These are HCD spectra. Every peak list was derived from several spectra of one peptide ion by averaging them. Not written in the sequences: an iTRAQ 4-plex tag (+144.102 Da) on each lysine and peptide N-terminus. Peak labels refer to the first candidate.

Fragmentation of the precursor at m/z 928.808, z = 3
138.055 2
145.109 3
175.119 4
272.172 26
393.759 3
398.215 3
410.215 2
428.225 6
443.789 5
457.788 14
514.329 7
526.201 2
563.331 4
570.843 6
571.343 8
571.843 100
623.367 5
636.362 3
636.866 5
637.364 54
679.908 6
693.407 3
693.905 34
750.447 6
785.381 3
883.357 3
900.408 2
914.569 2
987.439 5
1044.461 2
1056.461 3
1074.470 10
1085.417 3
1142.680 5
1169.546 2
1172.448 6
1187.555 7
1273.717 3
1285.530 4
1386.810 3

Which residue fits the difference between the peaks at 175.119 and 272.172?
The spacing comes out at 97.053. That corresponds to proline (P), residue mass 97.053.

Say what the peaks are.
175.119 y1+; 272.172 y2+; 526.201 y4+; 883.357 y7+; 1085.417 y9+; 1172.448 y10+; 1285.530 y11+; 393.759 b4++; 914.569 b5+; 457.788 b5++; 514.329 b6++; 1142.680 b7+; 571.843 b7++; 1273.717 b8+; 637.364 b8++; 1386.810 b9+; 693.905 b9++; 750.447 b10++; 428.225 y4-H3PO4+; 785.381 y7-H3PO4+; 900.408 y8-H3PO4+; 987.439 y9-H3PO4+; 1074.470 y10-H3PO4+; 1187.555 y11-H3PO4+; 563.331 b7-NH3++; 145.109 whole tag

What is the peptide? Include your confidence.
LKQQQLDMLILSSDLEDSS(ph)PR, probability 85%; else LKQQQLDMLILSSDLEDS(ph)SPR, probability 15%
The doubt is over which residue is modified.

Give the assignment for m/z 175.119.
m/z 175.119 represents y1+, namely the last residue (R), charge 1+.